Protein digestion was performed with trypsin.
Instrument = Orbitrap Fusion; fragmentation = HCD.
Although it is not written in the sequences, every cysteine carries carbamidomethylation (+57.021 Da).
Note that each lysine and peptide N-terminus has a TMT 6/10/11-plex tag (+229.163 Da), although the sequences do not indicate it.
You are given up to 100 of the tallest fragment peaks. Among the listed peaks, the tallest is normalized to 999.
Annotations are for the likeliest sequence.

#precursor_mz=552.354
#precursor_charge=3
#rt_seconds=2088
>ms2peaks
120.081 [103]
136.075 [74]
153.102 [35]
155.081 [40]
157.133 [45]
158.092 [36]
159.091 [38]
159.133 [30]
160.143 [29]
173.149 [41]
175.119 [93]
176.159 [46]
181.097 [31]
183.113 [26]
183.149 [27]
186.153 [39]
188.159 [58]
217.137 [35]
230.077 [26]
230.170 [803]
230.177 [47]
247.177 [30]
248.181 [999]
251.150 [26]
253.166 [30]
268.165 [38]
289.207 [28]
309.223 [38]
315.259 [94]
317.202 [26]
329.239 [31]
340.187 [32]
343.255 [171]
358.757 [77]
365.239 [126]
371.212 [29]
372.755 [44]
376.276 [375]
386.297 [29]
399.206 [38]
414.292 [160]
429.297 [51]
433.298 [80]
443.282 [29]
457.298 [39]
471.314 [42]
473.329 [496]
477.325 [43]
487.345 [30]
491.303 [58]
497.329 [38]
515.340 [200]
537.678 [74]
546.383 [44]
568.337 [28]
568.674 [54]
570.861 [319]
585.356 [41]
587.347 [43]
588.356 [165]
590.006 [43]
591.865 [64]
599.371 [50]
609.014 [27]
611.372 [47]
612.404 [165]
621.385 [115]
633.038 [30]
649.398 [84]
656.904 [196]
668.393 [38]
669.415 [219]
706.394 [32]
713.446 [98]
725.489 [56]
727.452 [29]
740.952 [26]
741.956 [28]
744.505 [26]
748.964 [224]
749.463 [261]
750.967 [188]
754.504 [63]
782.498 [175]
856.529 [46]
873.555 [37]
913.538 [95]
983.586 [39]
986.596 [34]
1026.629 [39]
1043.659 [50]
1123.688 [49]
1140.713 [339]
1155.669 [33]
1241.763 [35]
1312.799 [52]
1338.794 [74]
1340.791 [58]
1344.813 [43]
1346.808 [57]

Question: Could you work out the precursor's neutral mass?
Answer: The m/z less the proton mass (1.00728), all multiplied by 3, is 1654.040 Da.

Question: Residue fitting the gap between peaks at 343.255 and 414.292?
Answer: The difference is 71.037, which corresponds to alanine (A), residue mass 71.037.

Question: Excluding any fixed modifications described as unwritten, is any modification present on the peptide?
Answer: No reportable modification.

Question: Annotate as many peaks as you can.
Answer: 376.276: y1 +K, 473.329: y2 +P, 873.555: y5 +MIR, 1043.659: y7 +GL, 1140.713: y8 +P, 570.861: y8^2+, 1241.763: y9 +T, 621.385: y9^2+, 1312.799: y10 +A, 656.904: y10^2+, 343.255: b1 +L, 414.292: b2 +A, 515.340: b3 +T, 669.415: b5 +PG, 782.498: b6 +L, 913.538: b7 +M, 1026.629: b8 +I, 591.865: b9^2+ +R, 725.489: y4-NH3, 856.529: y5-NH3, 1123.688: y8-NH3, 497.329: b3-H2O, 315.259: a1, 386.297: a2, 487.345: a3, 754.504: a6, 268.165: int. PGL, 399.206: int. PGLM, 668.393: int. PGLMIR, 230.170: intact tag

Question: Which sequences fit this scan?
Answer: LATPGLMIRPK
Estimated confidence: 99%

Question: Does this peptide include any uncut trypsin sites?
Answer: Zero.

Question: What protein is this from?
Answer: Sodium/potassium-transporting ATPase subunit beta-2 (Atp1b2, P13638), residues 77 to 87.

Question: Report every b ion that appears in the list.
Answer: b1, b2, b3, b5, b6, b7, b8 and b9.